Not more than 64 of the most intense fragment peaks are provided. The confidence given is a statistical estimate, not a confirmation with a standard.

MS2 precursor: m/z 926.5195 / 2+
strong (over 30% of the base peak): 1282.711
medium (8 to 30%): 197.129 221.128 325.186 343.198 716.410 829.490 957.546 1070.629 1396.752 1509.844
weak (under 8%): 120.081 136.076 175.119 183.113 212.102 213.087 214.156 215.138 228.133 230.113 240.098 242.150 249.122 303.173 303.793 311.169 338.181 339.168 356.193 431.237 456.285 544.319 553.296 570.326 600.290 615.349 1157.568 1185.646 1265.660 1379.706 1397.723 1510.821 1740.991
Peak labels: 175.119 -> y1 +R; 303.173 -> y2 +Q; 431.237 -> y3 +Q; 544.319 -> y4 +L; 615.349 -> y5 +A; 716.410 -> y6 +T; 829.490 -> y7 +L; 957.546 -> y8 +Q; 1070.629 -> y9 +I; 1185.646 -> y10 +D; 1282.711 -> y11 +P; 1396.752 -> y12 +N; 1509.844 -> y13 +L; 215.138 -> b2 +LT; 343.198 -> b3 +Q; 456.285 -> b4 +L; 570.326 -> b5 +N; 197.129 -> b2-H2O; 325.186 -> b3-H2O; 553.296 -> b5-NH3; 212.102 -> int NP; 213.087 -> int PD; 214.156 -> int QL-CO; 228.133 -> int LN; 230.113 -> int TQ; 242.150 -> int QL; 356.193 -> int QLN
Candidate: LTQLNPDIQLTALQQR, probability 99%
PTMs: none; Monoisotopic mass: 1851.0214 Da; Precursor error: +1.6 ppm; Explained intensity: 81%; Bonds covered: 14 of 15; Protein: Sulfur carrier protein ThiS adenylyltransferase (thiF, P30138); Location: 91-106; Taxon: Escherichia coli; Precursor neutral mass: 1851.024 Da; Residues whose order the peaks leave open: L1-T2

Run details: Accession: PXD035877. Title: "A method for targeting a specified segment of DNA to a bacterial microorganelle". The sample is from Escherichia coli. Sample details: strain: JW0336 (Keio collection, lacI deletion); material: affinity-purified Pdu microcompartments; treatment: L-arabinose induction; dose: 0.4% L-arabinose; time: 1 h induction; medium: M9 minimal medium with 0.2% glucose; extract: SDS-PAGE gel band tryptic digest; method: nanoLC C18, solariX XR FT-ICR, HCD MS/MS. Digestion enzyme: trypsin. Fragmentation type: HCD.